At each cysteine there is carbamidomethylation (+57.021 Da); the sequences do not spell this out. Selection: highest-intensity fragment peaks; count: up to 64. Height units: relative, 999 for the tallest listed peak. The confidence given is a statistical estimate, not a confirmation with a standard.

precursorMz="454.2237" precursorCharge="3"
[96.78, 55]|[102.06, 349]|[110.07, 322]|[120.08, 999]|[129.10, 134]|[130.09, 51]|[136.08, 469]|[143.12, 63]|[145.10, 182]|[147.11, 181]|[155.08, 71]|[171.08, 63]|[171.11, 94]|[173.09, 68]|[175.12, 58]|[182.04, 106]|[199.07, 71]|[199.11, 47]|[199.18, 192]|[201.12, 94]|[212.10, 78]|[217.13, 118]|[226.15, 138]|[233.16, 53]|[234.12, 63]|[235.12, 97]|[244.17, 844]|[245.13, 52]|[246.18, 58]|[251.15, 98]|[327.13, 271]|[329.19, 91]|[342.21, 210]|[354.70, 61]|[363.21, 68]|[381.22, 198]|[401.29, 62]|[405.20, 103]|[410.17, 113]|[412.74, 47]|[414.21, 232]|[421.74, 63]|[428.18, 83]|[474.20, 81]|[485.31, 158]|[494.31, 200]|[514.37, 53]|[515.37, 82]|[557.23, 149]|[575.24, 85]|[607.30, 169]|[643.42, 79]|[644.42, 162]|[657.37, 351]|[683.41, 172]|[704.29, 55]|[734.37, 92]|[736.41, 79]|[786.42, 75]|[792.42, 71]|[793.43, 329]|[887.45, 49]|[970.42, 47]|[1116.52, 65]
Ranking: {"FPGGDTEYLHPK": "99%"}
Modified residues: none
Molecular formula: C63H89N15O19
Intensity explained: 64%
Order taken from the database: G3-D5
Peak annotations: 102.06 [imm. E], 110.07 [imm. H], 120.08 [imm. F], 129.10 [y1-H2O], 130.09 [y1-NH3], 136.08 [imm. Y], 147.11 [y1], 155.08 [int PG], 212.10 [int PGG], 217.13 [a2], 226.15 [y2-H2O], 244.17 [y2], 245.13 [b2], 251.15 [int LH], 327.13 [int PGGD], 329.19 [y5 2+], 363.21 [y3-H2O], 381.22 [y3], 405.20 [y11 3+], 414.21 [int YLH], 428.18 [int PGGDT], 474.20 [b5], 494.31 [y4], 575.24 [b6], 607.30 [y11 2+], 657.37 [y5], 704.29 [b7], 786.42 [y6], 887.45 [y7], 1116.52 [y10]

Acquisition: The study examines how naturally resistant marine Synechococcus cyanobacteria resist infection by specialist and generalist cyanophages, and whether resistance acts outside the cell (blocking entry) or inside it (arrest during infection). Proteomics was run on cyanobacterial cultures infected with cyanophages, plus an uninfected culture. Sample conditions: organism: Synechococcus; treatment: cyanophage infection. Peptides were produced with trypsin as the protease. Run on Q Exactive, fragmented with HCD.